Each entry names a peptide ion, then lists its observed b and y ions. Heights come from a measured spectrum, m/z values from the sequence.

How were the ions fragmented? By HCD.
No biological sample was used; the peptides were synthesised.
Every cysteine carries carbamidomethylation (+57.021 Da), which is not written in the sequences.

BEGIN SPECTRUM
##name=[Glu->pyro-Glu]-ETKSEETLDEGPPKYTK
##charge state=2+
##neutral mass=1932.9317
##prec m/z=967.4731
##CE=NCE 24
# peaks
248.160;24 [y2]
411.224;37 [y3]
428.214;10 [b4]
557.257;20 [b5]
636.372;9 [y5]
686.299;28 [b6]
733.424;44 [y6]
787.347;12 [b7]
790.446;68 [y7]
797.386;26 [y14(2+)]
843.896;21 [b15(2+)]
861.433;15 [y15(2+)]
894.420;30 [b16(2+)]
900.431;17 [b8]
919.488;100 [y8]
1015.458;87 [b9]
1034.515;53 [y9]
1144.500;34 [b10]
1147.599;27 [y10]
1201.522;16 [b11]
1248.647;36 [y11]
1377.690;24 [y12]
1506.732;8 [y13]
1523.722;13 [b14]
1593.764;15 [y14]
1686.786;7 [b15]
END SPECTRUM

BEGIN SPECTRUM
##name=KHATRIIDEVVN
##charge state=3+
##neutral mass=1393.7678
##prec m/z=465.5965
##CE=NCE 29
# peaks
133.061;99 [y1]
232.129;12 [y2]
266.161;3 [b2]
410.761;2 [b7(2+)]
468.275;9 [b8(2+)]
532.796;59 [b9(2+)]
565.314;1 [y10(2+)]
582.330;100 [b10(2+)]
631.864;26 [b11(2+)]
935.542;1 [b8]
1064.585;7 [b9]
1163.653;7 [b10]
END SPECTRUM

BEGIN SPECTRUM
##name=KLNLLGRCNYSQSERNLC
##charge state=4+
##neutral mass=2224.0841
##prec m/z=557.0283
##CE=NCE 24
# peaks
179.048;59 [y1]
291.702;2 [b5(2+)]
292.133;4 [y2]
346.163;1 [y5(2+)]
356.229;1 [b3]
357.203;1 [b9(3+)]
389.679;5 [y6(2+)]
411.557;2 [b10(3+)]
440.568;8 [b11(3+)]
453.709;3 [y7(2+)]
469.313;6 [b4]
512.265;4 [b13(3+)]
535.300;31 [b9(2+)]
562.277;9 [y4]
607.313;7 [b15(3+)]
616.832;31 [b10(2+)]
645.327;32 [b16(3+)]
660.348;31 [b11(2+)]
683.022;100 [b17(3+)]
691.319;12 [y5]
724.377;13 [b12(2+)]
767.893;2 [b13(2+)]
778.351;35 [y6]
822.354;2 [y13(2+)]
906.410;9 [y7]
967.487;2 [b16(2+)]
993.442;1 [y8]
END SPECTRUM

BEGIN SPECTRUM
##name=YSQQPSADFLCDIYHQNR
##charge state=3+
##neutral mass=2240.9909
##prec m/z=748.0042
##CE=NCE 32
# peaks
175.119;14 [y1]
251.103;11 [b2]
277.643;3 [y4(2+)]
289.162;9 [y2]
359.175;1 [y5(2+)]
379.161;12 [b3]
415.717;2 [y6(2+)]
417.220;23 [y3]
507.220;12 [b4]
553.246;9 [y8(2+)]
554.279;36 [y4]
609.788;6 [y9(2+)]
683.322;21 [y10(2+)]
717.343;40 [y5]
740.836;12 [y11(2+)]
776.354;11 [y12(2+)]
819.870;15 [y13(2+)]
830.427;21 [y6]
868.396;100 [y14(2+)]
945.454;21 [y7]
1039.971;3 [y17(2+)]
1105.484;45 [y8]
1218.568;19 [y9]
1365.637;11 [y10]
1480.664;6 [y11]
1551.701;3 [y12]
1638.733;4 [y13]
1735.786;2 [y14]
END SPECTRUM

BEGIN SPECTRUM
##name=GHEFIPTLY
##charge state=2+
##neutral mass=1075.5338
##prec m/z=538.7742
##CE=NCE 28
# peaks
182.081;62 [y1]
195.088;6 [b2]
295.165;41 [y2]
324.130;10 [b3]
341.171;6 [b6(2+)]
391.695;8 [b7(2+)]
396.213;2 [y3]
448.237;2 [b8(2+)]
471.199;30 [b4]
493.266;27 [y4]
584.283;100 [b5]
681.336;3 [b6]
782.383;46 [b7]
895.467;27 [b8]
END SPECTRUM

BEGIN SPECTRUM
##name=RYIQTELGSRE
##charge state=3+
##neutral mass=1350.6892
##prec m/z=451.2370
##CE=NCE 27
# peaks
281.161;10 [b4(2+)]
304.162;2 [y2]
320.172;5 [b2]
331.685;4 [b5(2+)]
391.194;6 [y3]
396.206;3 [b6(2+)]
433.256;31 [b3]
448.215;96 [y4]
561.299;100 [y5]
662.362;18 [b5]
690.342;16 [y6]
791.405;52 [b6]
END SPECTRUM

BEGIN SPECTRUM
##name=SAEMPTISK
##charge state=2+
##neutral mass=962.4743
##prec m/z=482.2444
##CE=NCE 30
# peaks
147.113;10 [y1]
159.076;65 [b2]
234.145;14 [y2]
273.168;18 [y5(2+)]
288.119;45 [b3]
338.689;1 [y6(2+)]
347.229;10 [y3]
419.159;2 [b4]
448.277;8 [y4]
545.329;100 [y5]
676.370;48 [y6]
805.412;61 [y7]
876.450;4 [y8]
END SPECTRUM

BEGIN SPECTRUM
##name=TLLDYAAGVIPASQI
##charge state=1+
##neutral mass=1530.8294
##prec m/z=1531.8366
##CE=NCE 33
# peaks
215.139;13 [b2]
260.160;7 [y2]
328.223;4 [b3]
347.193;9 [y3]
443.250;23 [b4]
515.282;100 [y5]
606.313;8 [b5]
628.366;25 [y6]
677.350;11 [b6]
748.388;7 [b7]
805.409;23 [b8]
904.477;18 [b9]
END SPECTRUM

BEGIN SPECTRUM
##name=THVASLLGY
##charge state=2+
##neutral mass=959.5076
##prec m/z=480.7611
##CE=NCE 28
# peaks
182.081;81 [y1]
239.103;100 [y2]
338.182;12 [b3]
352.187;9 [y3]
361.713;2 [b7(2+)]
390.224;2 [b8(2+)]
409.219;10 [b4]
496.251;12 [b5]
609.336;54 [b6]
623.340;4 [y6]
722.408;49 [y7]
779.441;31 [b8]
END SPECTRUM

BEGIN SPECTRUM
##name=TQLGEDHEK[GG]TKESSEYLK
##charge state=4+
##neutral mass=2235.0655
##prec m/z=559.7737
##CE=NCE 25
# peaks
147.113;2 [y1]
230.114;18 [b2]
343.198;2 [b3]
531.602;2 [y12(3+)]
569.944;3 [y13(3+)]
631.966;30 [y15(3+)]
663.849;1 [y10(2+)]
669.660;100 [y16(3+)]
712.347;5 [y17(3+)]
726.367;1 [y6]
728.370;2 [y11(2+)]
854.413;1 [y13(2+)]
855.409;2 [y7]
947.445;2 [y15(2+)]
988.945;1 [b16(2+)]
END SPECTRUM

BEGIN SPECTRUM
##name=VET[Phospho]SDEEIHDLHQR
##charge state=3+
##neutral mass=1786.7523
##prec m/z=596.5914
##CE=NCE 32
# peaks
175.119;36 [y1]
229.118;69 [b2]
303.178;32 [y2]
403.207;47 [y6(2+)]
440.236;36 [y3]
459.749;35 [y7(2+)]
524.270;25 [y8(2+)]
553.320;59 [y4]
588.791;60 [y9(2+)]
646.305;42 [y10(2+)]
668.347;85 [y5]
689.821;87 [y11(2+)]
805.406;100 [y6]
844.849;13 [y13(2+)]
918.490;32 [y7]
1047.533;13 [y8]
END SPECTRUM